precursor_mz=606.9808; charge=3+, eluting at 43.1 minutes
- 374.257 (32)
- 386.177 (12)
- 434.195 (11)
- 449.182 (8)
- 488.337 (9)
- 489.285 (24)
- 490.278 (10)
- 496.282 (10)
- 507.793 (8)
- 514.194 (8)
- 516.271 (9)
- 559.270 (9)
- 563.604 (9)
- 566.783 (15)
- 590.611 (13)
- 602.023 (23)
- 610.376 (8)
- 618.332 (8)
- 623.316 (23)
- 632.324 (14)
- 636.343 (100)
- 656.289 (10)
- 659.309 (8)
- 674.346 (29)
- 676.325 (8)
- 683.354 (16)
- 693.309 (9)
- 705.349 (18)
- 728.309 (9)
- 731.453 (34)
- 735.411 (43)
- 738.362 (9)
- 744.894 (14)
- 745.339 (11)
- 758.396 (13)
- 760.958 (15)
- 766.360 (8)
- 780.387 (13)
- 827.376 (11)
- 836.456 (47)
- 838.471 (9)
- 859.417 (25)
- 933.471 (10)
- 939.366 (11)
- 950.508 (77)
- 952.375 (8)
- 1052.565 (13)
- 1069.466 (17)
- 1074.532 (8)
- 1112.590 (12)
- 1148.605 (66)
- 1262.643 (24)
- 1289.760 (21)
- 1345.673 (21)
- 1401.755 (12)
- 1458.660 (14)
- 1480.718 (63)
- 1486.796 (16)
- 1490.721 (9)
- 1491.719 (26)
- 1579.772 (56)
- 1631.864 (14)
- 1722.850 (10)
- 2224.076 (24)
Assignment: STGSPTQETQAPFIAKR
How sure: highly likely, 90%
Modifications: none
Chemical formula: C78H127N23O27
Calculated mass: 1817.9272 Da
Bonds covered: 4 of 16
From protein: Isoform 2 of Zinc finger protein 185 (ZNF185, O15231-2)
Position in protein: 63-79
Taxon: Homo sapiens
Observed mass: 1817.921 Da
Ion assignments:
374.257  y3
507.793  y9-NH3(2+)
636.343  y11-NH3(2+)
659.309  b7
731.453  y6
1486.796  y13
Probably mixed in: NQVAM(ox)NPTNTVFDAKR, 3+, precursor 607.97. Ions: y6 735.411, y8 950.508, y10 1148.605, y11 1262.643, y13 1480.718

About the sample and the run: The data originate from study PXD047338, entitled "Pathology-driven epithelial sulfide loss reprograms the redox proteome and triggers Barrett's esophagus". Sample: Homo sapiens. The sample: material: esophageal biopsy. The proteins were cleaved with trypsin. The mass spectrometer was timsTOF Pro 2.